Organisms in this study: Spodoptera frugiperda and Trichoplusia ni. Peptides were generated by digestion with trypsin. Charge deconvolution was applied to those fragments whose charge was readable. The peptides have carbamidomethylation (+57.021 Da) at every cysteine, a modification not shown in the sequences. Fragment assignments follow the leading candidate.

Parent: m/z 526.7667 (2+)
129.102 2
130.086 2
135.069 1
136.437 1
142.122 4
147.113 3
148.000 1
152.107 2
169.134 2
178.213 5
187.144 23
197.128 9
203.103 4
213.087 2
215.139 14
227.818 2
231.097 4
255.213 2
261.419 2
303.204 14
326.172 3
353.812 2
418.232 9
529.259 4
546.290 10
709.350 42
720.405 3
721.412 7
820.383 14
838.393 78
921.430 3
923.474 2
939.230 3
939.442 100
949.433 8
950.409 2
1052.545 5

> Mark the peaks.
147.113 -> y1, 303.204 -> y3, 418.232 -> y4, 546.290 -> y5, 709.350 -> y6, 838.393 -> y7, 939.442 -> y8, 215.139 -> b2, 129.102 -> y1-H2O, 130.086 -> y1-NH3, 529.259 -> y5-NH3, 820.383 -> y7-H2O, 921.430 -> y8-H2O, 197.128 -> b2-H2O, 326.172 -> b3-H2O, 187.144 -> a2, 203.103 -> internal TE-CO, 213.087 -> internal TE-H2O, 231.097 -> internal TE

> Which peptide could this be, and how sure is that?
ITEYQDGVK (near certain)

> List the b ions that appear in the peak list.
b2.

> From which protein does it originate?
Transforming acidic coiled-coil-containing protein 2-like (LOC113498922, A0A7E5W2Z2, Trichoplusia ni), residues 442 to 450.